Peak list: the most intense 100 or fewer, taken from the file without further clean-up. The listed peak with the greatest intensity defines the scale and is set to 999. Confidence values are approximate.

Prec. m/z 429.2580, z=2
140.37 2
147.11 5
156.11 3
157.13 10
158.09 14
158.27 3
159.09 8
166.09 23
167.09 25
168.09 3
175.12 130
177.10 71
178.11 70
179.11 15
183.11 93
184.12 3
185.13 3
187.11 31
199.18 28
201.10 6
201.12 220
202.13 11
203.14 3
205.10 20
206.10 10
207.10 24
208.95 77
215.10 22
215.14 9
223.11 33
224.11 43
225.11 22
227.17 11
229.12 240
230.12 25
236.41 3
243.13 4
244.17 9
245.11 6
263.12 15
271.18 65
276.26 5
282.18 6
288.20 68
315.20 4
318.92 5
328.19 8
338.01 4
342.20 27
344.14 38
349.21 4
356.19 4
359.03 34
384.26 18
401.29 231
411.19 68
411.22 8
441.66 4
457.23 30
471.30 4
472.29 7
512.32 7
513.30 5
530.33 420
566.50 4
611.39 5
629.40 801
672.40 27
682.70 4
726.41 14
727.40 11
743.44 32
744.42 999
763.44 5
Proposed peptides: {"IDVEILR": "99%"}
Formula: C38H68N10O12
Precursor error: -0.4 ppm
Share of listed intensity explained: 81%
Cleavages seen: 6 of 6
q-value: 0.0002
Species: Mus musculus
Observed mass: 856.501 Da
Stretches of unproven order: none
Marked peaks: y1 175.12; y2 288.20; y3 401.29; y4 530.33; y5 629.40; y5(2+) 315.20; y6 744.42; b2 229.12; b3 328.19; b4 457.23; y1-NH3 158.09; y2-NH3 271.18; y3-NH3 384.26; y4-H2O 512.32; y4-NH3 513.30; y5-H2O 611.39; y6-H2O 726.41; y6-NH3 727.40; a2 201.12; internal DV-CO 187.11; internal IL-CO 199.18; internal DV 215.10; internal EI-CO 215.14; internal IL 227.17; internal EI 243.13; internal VEI 342.20; internal DVE 344.14; a2 iso1 202.13; b2 iso1 230.12

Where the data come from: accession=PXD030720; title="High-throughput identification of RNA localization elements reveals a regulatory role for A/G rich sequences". Source species: Mus musculus. Sample details: material: RNA pull-down eluate from differentiated neuronal cell lysate; extract: desthiobiotinylated RNA affinity purification. The protease used was trypsin. The mass spectrometer used for acquisition was Q Exactive HF. Fragment m/z values are singly charged equivalents where a charge could be assigned, and as recorded otherwise.